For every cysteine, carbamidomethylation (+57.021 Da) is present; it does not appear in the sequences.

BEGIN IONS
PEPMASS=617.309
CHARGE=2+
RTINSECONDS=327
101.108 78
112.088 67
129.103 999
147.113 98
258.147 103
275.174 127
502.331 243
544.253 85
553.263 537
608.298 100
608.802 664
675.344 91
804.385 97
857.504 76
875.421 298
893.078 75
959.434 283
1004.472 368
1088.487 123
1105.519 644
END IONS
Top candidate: KTEAEERDQK
Conf.: 99%
Alternative assignments: none found
Monoisotopic mass: 1232.5997 Da | Matched intensity: 92% | Bond coverage: 7 of 9 | Source protein: Protein RRP5 homolog (PDCD11, Q14690) | Position in protein: 1421-1430
Fragment assignments: 129.103 y(1)-H2O | 608.802 p-NH3 2+ | 1105.519 y(9) | 553.263 y(9) 2+ | 1004.472 y(8) | 875.421 y(7) | 959.434 b(8) | 275.174 y(2) | 1088.487 y(9)-NH3 | 258.147 y(2)-NH3 | 608.298 p-H2O 2+ | 147.113 y(1) | 804.385 y(6) | 675.344 y(5) | 544.253 b(9) 2+ | 101.108 a(1) | 112.088 R-NH3 immonium

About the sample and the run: Source species: Homo sapiens. The sample: material: cell line; strain: IOSE397. The peptides result from digestion with trypsin. Ions fragmented via HCD.